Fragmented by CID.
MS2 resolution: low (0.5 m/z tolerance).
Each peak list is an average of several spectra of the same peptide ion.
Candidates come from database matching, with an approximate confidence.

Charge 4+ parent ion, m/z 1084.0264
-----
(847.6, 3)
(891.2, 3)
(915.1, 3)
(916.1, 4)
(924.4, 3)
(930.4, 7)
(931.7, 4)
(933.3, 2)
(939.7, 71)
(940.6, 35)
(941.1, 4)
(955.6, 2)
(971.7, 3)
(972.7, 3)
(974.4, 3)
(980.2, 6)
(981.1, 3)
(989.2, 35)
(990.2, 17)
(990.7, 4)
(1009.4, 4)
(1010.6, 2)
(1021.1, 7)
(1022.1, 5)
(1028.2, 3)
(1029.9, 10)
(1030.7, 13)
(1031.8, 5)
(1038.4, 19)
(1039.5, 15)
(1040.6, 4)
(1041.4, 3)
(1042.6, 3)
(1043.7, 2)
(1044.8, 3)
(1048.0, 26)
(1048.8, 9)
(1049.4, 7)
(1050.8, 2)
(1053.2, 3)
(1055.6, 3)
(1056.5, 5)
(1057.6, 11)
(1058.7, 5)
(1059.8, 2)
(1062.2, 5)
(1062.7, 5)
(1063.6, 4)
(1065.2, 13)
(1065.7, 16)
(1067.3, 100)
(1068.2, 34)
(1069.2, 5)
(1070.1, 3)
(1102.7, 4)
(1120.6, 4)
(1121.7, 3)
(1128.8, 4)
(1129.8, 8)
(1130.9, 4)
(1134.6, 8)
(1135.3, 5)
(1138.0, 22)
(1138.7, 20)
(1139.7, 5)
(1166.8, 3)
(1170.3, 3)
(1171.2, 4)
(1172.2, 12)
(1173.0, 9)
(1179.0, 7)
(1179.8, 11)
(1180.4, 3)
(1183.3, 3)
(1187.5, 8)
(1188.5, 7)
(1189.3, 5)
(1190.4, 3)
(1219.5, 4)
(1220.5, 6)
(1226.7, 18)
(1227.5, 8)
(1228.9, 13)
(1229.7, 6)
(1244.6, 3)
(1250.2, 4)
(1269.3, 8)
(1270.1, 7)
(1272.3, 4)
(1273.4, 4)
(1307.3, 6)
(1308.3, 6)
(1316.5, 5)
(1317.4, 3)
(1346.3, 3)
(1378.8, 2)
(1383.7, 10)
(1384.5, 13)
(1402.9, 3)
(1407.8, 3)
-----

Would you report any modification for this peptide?
Yes, as follows: carbamidomethylation on C32.

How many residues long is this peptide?
It contains 41 residues.

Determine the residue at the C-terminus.
Lysine (K)

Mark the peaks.
y(19)++ or y(30)+++ 1067.3, y(16)++ 939.7, y(17)++ 989.2, y(21)++ 1138.0, b(21)++ 1065.7, b(25)++ 1228.9, y(33)+++ 1172.2, b(20)++ 1029.9, y(32)+++ 1134.6, y(22)++ 1187.5

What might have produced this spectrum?
IADDNGAYLMADMAHISGLVAAGVVPSPFEHC(cam)HVVTTTTHK (firm)

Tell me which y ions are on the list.
y16, y17, y21, y22, y32 and y33.

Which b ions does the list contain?
b20, b21 and b25.

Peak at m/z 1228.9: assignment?
The ion b(25)++ gives the peak at m/z 1228.9; it corresponds to the first 25 residues (IADDNGAYLMADMAHISGLVAAGVV), charge 2+.